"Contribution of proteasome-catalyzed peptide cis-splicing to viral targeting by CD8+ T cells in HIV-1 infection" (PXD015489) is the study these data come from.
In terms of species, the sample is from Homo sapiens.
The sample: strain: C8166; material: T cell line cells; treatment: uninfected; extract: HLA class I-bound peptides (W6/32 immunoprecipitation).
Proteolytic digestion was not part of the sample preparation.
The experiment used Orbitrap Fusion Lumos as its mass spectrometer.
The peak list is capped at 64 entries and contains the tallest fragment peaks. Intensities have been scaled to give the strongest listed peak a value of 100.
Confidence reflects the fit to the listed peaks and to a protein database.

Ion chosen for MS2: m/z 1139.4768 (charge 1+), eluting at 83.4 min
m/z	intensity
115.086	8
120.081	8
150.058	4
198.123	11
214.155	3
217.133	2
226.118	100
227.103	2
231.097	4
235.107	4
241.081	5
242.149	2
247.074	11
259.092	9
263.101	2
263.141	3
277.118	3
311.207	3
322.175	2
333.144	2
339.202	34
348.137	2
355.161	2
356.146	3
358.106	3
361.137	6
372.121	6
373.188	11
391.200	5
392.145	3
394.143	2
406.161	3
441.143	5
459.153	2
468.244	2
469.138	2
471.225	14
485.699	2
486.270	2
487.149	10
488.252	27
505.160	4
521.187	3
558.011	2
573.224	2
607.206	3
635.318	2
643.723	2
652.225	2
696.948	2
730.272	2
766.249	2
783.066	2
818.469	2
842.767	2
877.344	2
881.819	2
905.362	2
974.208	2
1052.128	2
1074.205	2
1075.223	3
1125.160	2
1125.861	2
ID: EEMDFPQLM (0.99)
PTMs: none
Calculated monoisotopic mass: 1138.4675 Da
Mass error: +1.8 ppm
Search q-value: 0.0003
Protein: Eukaryotic translation initiation factor 3 subunit D (EIF3D, O15371)
Residues: 172-180
Neutral mass: 1138.470 Da
Order not fixed by the main ion series: M3-D4
Peak annotations: 150.058 [y1+], 263.141 [y2+], 391.200 [y3+], 488.252 [y4+], 635.318 [y5+], 259.092 [b2+], 505.160 [b4+], 652.225 [b5+], 877.344 [b7+], 373.188 [y3-H2O+], 471.225 [y4-NH3+], 487.149 [b4-H2O+], 231.097 [a2+], 339.202 [internal PQL], 394.143 [internal MDF], 486.270 [internal FPQL], 120.081 [imm F]